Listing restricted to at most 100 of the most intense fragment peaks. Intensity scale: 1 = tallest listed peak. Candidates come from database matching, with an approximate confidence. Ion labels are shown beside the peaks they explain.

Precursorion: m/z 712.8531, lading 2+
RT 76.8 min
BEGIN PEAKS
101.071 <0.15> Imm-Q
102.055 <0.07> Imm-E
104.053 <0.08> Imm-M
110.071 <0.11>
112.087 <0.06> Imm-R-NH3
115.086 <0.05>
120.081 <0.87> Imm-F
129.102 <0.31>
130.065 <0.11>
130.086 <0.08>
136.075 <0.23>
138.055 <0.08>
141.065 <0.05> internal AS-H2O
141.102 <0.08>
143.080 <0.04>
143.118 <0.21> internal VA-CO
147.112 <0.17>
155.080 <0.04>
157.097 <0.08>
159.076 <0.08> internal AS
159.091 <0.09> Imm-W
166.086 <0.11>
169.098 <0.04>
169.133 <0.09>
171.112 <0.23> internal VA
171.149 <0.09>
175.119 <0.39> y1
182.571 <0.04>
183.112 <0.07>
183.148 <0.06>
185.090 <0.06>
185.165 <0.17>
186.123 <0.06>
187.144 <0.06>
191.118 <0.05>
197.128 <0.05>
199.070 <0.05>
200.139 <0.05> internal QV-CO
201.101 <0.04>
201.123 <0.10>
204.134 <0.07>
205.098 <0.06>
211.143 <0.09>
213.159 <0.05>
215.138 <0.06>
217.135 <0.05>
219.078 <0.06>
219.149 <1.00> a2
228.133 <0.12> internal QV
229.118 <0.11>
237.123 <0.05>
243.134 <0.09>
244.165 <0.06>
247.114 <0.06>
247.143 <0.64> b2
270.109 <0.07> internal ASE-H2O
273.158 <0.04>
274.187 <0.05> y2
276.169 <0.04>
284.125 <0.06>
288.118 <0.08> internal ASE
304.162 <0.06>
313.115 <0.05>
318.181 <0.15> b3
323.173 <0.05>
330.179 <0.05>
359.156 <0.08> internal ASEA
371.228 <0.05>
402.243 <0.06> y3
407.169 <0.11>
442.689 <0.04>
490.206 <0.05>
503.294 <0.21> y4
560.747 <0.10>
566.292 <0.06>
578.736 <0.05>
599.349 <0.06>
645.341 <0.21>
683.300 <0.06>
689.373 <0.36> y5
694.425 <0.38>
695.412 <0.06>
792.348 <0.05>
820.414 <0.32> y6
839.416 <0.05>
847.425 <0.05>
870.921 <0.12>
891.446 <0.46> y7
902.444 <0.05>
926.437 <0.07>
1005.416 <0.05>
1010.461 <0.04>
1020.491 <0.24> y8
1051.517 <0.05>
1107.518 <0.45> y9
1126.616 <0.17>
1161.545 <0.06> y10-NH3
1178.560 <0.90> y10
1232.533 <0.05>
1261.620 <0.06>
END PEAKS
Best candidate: FVASEAMWTQVR, 99%
Monoisotopic mass: 1423.6918 Da
Bond coverage: 10 of 11
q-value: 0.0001
Observed mass: 1423.692 Da
Order taken from the database: F1-V2

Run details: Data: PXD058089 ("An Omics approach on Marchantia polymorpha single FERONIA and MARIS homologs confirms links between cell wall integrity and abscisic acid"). The biological material was derived from Marchantia polymorpha. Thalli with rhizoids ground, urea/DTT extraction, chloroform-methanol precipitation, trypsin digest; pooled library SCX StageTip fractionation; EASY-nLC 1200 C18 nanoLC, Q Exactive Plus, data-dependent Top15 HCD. Sample details: run type: fraction series; material: thallus with rhizoids; pooled conditions: Tak-1, Tak-2, Mpfer-1, Mpmri-1; extract: strong cation exchange fractionation; fraction: SCX fraction 7. Cleavage enzyme: trypsin. Instrument = Q Exactive Plus; fragmentation = HCD.